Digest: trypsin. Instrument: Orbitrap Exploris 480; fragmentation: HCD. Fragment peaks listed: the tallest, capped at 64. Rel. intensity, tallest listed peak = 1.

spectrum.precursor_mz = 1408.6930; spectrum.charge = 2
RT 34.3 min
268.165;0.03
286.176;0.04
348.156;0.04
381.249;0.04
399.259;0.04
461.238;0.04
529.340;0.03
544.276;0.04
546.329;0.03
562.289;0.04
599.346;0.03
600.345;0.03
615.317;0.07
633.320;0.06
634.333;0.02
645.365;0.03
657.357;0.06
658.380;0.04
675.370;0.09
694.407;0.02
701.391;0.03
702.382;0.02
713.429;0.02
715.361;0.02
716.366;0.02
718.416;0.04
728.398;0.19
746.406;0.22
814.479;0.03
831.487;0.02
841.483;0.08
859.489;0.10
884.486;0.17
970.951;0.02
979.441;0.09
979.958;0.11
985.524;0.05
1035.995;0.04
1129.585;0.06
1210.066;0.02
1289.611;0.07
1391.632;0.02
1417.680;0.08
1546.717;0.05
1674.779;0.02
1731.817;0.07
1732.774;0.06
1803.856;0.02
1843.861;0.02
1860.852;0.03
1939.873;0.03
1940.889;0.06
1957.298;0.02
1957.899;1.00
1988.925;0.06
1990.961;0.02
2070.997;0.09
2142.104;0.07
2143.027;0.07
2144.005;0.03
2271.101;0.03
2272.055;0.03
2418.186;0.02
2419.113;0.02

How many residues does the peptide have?
The peptide has 26 residues.

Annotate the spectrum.
1957.90 [y18] | 746.41 [b7] | 728.40 [b7-H2O] | 884.49 [y7] | 859.49 [b8] | 2071.00 [y19] | 979.44 [y18++] | 675.37 [b6] | 841.48 [b8-H2O] | 1417.68 [y13] | 1289.61 [y11] | 1731.82 [y16] | 1940.89 [y18-NH3] | 657.36 [b6-H2O] | 1129.59 [y10] | 1546.72 [y14] | 985.52 [y8] | 381.25 [b4-H2O] | 399.26 [b4] | 286.18 [b3] | 718.42 [a7] | 348.16 [int FEA] | 1036.00 [y19++] | 461.24 [int LFEA] | 658.38 [y5] | 268.17 [b3-H2O] | 546.33 [b5] | 2271.10 [y21] | 1939.87 [y18-H2O] | 529.34 [y4] | 1860.85 [y17] | 970.95 [y18-NH3++] | 1674.78 [y15]

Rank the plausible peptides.
ALTLFEALPEGQEGAC[Carbamidomethyl]GSTPEEQLLR - 99%

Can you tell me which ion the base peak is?
mz=1957.899; ion=y18; description=the last 18 residues (PEGQEGACGSTPEEQLLR), charge 1+

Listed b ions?
b3, b4, b5, b6, b7 and b8.

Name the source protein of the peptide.
TonB-dependent receptor (MXAN_1450, Q1DCB6), residues 549 to 574.